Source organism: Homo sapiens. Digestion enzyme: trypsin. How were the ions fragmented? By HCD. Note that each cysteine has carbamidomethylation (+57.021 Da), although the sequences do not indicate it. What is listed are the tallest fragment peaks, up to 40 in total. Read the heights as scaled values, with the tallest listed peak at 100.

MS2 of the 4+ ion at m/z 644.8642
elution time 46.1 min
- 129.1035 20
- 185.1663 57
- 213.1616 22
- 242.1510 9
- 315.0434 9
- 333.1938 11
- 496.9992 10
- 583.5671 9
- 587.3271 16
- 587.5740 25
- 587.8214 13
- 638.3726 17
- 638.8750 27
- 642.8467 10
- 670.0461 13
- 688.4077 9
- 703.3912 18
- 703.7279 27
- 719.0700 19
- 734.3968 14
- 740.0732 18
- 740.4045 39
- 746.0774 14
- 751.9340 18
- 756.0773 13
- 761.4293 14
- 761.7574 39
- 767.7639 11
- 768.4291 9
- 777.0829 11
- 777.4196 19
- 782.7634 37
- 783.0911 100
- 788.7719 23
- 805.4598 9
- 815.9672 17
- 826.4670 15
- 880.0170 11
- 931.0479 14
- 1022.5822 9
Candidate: VLQQTM(+15.99)TKQQVFLLERWKQR (good, 90%)
PTMs: oxidation on M6; Elemental formula: C115H190N34O31S; Theoretical neutral mass: 2575.4057 Da; Share of listed intensity explained: 31%; Bond coverage: 8 of 19; Protein: Mitochondrial genome maintenance exonuclease 1 (MGME1, Q9BQP7)
Peaks accounted for: a2 185.1663, y16^3+ isotope 703.7279, y18^3+ 788.7719, b2 213.1616, y16^3+ 703.3912, y11^2+ 751.9340, y12^2+ 815.9672, y9^2+ 638.3726, y19^3+ 826.4670, y17^3+ 746.0774, y13^2+ 880.0170, b11-NH3^2+ 642.8467